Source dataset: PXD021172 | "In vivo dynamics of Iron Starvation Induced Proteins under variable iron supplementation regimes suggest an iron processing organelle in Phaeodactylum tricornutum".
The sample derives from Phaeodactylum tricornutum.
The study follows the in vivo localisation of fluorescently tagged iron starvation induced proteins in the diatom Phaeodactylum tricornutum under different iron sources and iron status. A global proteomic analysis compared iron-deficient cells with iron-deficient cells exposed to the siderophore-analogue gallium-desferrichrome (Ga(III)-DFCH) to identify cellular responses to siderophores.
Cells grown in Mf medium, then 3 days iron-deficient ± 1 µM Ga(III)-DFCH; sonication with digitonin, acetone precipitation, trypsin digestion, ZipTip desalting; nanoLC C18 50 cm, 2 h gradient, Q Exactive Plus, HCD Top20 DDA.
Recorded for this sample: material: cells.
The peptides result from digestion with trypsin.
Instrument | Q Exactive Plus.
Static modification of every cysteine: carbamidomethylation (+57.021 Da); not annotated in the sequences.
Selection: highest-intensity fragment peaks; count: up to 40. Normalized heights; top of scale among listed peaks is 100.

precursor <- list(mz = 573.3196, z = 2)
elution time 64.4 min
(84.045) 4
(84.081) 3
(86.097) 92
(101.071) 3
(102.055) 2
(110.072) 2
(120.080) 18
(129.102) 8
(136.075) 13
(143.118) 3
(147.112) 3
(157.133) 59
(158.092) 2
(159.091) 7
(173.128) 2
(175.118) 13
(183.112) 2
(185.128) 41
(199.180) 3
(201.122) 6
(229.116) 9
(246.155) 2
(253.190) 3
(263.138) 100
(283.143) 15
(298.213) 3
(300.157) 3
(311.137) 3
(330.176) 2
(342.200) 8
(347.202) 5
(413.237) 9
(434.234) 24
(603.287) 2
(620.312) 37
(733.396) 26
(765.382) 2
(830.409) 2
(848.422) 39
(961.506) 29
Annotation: y1 at 175.12 | y2 at 246.16 | y3 at 347.20 | y4 at 434.23 | y5 at 620.31 | y6 at 733.40 | y7 at 848.42 | y8 at 961.51 | b2 at 185.13 | b3 at 298.21 | b4 at 413.24 | y1-NH3 at 158.09 | y3-NH3 at 330.18 | y5-NH3 at 603.29 | y7-H2O at 830.41 | a2 at 157.13 | int(LD-CO) at 201.12 | int(LD) at 229.12 | int(LLD) at 342.20 | imm. L/I at 86.10 | imm. W at 159.09
Candidates:
1. ALLDLWSTAR, 0.99
Modified residues: none; Share of listed intensity explained: 69%; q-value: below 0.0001; Source protein: tRNA(Phe) (4-demethylwyosine(37)-C(7)) aminocarboxypropyltransferase (PTTT1_LOCUS16734, A0A8J9X5J2); Position in protein: 218-227; Organism: Phaeodactylum tricornutum; Observed mass: 1144.625 Da; Residues the ladder does not order: A1-L2